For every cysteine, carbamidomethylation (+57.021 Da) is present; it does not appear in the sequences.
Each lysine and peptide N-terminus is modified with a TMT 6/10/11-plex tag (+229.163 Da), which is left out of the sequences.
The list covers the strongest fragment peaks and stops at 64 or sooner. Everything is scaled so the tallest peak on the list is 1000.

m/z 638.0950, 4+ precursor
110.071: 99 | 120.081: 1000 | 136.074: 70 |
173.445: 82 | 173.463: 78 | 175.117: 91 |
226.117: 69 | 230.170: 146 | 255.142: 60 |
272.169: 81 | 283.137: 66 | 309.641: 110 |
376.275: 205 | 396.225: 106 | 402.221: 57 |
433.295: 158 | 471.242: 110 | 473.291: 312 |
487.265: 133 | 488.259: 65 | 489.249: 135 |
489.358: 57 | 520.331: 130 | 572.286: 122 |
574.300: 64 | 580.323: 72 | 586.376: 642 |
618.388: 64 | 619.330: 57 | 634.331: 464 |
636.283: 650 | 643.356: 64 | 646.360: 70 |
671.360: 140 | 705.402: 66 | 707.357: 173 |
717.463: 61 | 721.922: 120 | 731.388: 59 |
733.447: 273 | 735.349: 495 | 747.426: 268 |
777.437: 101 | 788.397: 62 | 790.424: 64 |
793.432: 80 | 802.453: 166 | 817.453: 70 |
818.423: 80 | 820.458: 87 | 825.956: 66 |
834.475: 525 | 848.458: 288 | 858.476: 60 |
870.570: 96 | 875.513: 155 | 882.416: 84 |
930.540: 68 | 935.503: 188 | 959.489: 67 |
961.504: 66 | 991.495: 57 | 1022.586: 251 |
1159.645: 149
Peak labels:
immonium H 110.071
immonium F 120.081
internal PQ 226.117
intact tag 230.170
internal PQG 283.137
y1 376.275
internal PQGL 396.225
b2 402.221
y2 433.295
b3-H2O 471.242
b3 489.249
y3 520.331
b4-CH4SO 572.286
y8²⁺ 580.323
b4 636.283
b5-CH4SO 671.360
a5 707.357
y11²⁺ 721.922
b5 735.349
y12-NH3²⁺ 777.437
b6-CH4SO 818.423
y13-NH3²⁺ 825.956
y13²⁺ 834.475
y6-NH3 858.476
y6 875.513
b6 882.416
y7 1022.586
y8 1159.645
Peptide call: GDSM(ox)VFPQGLLHFQLNSGK [0.99]
Formula: C109[13C]8H183N27[15N]2O32S
Monoisotopic mass: 2548.3514 Da
Error: -0.2 ppm
Matched intensity: 54%
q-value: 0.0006
Neutral mass: 2548.351 Da
Residues the ladder does not order: G1-D2, P7-Q8, G9-L11, Q14-N16

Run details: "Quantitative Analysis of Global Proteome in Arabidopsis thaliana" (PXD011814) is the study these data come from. Origin (species): Arabidopsis thaliana. Quantitative proteomics of Arabidopsis thaliana seedlings comparing the gr1 mutant with wild type. Samples were TMT 6-plex labelled, pooled and fractionated by high pH reverse-phase HPLC, so each run is one fraction of the mixed sample. Experimental condition: material: seedling. Digestion of the proteins employed trypsin. Spectra from Q Exactive, fragmentation method HCD.